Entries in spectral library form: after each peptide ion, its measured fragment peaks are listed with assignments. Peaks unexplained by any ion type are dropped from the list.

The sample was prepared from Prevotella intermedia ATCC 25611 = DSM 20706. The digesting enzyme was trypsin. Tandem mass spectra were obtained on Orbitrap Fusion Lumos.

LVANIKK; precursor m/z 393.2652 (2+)
- 185.165 | 100 "a2"
- 86.096 | 97 "immonium L/I"
- 573.371 | 73 "y5"
- 129.102 | 51 "y1-H2O"
- 186.087 | 33 "int AN"
- 672.440 | 28 "y6"
- 275.208 | 25 "y2"
- 72.080 | 23 "immonium V"
- 213.160 | 22 "b2"
- 285.156 | 15 "int VAN"
- 299.171 | 13 "int ANI"
- 242.186 | 13 "int IK"
- 84.080 | 12 "immonium K-NH3"
- 147.113 | 10 "y1"
- 388.292 | 10 "y3"
- 502.336 | 8 "y4"
- 370.245 | 8 "a4"
- 398.239 | 7 "b4"
- 130.086 | 7 "y1-NH3"
- 257.197 | 7 "y2-H2O"
- 200.139 | 4 "int NI-CO"
- 228.135 | 4 "int NI"
- 336.724 | 3 "y6++"
- 258.181 | 2 "y2-NH3"
- 171.112 | 2 "int VA"
- 87.055 | 2 "immonium N"
- 427.266 | 2 "int ANIK"
- 143.118 | 2 "int VA-CO"
- 158.092 | 2 "int AN-CO"
- 356.228 | 2 "int NIK"
Reliability: firm

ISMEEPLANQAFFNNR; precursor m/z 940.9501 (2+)
- 1291.652 | 100 "y11"
- 1010.479 | 30 "y8"
- 1081.516 | 28 "y9"
- 768.378 | 18 "y6"
- 697.342 | 16 "y5"
- 550.273 | 15 "y4"
- 1420.694 | 14 "y12"
- 896.437 | 12 "y7"
- 646.331 | 12 "y11++"
- 477.165 | 11 "int SMEE"
- 261.090 | 10 "int ME"
- 1274.627 | 9 "y11-NH3"
- 259.092 | 9 "int EE"
- 1194.600 | 9 "y10"
- 348.122 | 9 "int SME"
- 390.133 | 8 "int MEE"
- 314.153 | 8 "b3-H2O"
- 104.052 | 7 "immonium M"
- 1549.735 | 7 "y13"
- 219.080 | 7 "int SM"
- 403.205 | 7 "y3"
- 211.144 | 7 "int PL"
- 183.149 | 6 "int PL-CO"
- 201.123 | 6 "b2"
- 461.207 | 5 "b4"
- 191.085 | 5 "int SM-CO"
- 282.181 | 4 "int PLA"
- 993.454 | 4 "y8-NH3"
- 524.283 | 4 "int PLANQ"
- 175.119 | 3 "y1"
- 289.162 | 3 "y2"
- 433.211 | 3 "a4"
- 1064.490 | 3 "y9-NH3"
- 1403.679 | 3 "y12-NH3"
- 637.817 | 3 "y11-NH3++"
- 396.224 | 3 "int PLAN"
- 590.249 | 3 "b5"
- 879.410 | 3 "y7-NH3"
- 233.095 | 3 "int ME-CO"
- 1402.685 | 2 "y12-H2O"
- 595.320 | 2 "int PLANQA"
- 173.128 | 2 "a2"
- 241.082 | 2 "int EE-H2O"
- 332.164 | 2 "b3"
- 687.302 | 2 "b6"
- 443.196 | 2 "b4-H2O"
- 356.145 | 2 "int EEP"
- 330.112 | 2 "int SME-H2O"
- 1532.719 | 2 "y13-NH3"
- 386.179 | 2 "y3-NH3"
- 183.113 | 2 "b2-H2O"
- 562.254 | 2 "a5"
- 1680.774 | 2 "y14"
Reliability: firm